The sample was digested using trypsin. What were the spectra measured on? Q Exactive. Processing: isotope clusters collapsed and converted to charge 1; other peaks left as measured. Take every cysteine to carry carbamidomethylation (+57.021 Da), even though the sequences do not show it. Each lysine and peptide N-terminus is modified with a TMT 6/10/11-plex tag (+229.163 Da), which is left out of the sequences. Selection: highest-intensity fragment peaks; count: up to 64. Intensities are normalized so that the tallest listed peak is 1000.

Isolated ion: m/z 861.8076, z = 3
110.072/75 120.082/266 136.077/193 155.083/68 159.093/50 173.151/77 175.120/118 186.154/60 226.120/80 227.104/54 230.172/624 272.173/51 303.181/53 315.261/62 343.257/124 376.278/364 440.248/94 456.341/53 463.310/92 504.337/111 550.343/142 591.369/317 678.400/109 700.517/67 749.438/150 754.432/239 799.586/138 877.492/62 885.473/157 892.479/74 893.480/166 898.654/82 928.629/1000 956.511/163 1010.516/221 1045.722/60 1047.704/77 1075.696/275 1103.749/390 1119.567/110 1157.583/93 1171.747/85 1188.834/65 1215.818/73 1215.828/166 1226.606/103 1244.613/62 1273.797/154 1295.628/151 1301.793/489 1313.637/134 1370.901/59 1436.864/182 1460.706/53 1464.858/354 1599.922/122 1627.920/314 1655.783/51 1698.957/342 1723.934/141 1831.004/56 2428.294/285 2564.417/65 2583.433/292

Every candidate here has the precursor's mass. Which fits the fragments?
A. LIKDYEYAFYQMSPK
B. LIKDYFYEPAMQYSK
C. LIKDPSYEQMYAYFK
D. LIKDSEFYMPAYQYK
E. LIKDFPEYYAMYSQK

E = LIKDFPEYYAMYSQK.

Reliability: 99%
Annotation: {"120.082": "imm(F)", "136.077": "imm(Y)", "227.104": "internal-PE", "230.172": "tag ion", "315.261": "a1", "343.257": "b1", "376.278": "y1", "456.341": "b2", "504.337": "y2", "591.369": "y3", "754.432": "y4", "885.473": "y5", "928.629": "b4", "956.511": "y6", "1047.704": "a5", "1075.696": "b5", "1119.567": "y7", "1273.797": "a7", "1301.793": "b7", "1436.864": "a8", "1464.858": "b8", "1599.922": "a9", "1627.920": "b9", "1698.957": "b10", "2583.433": "precursor"}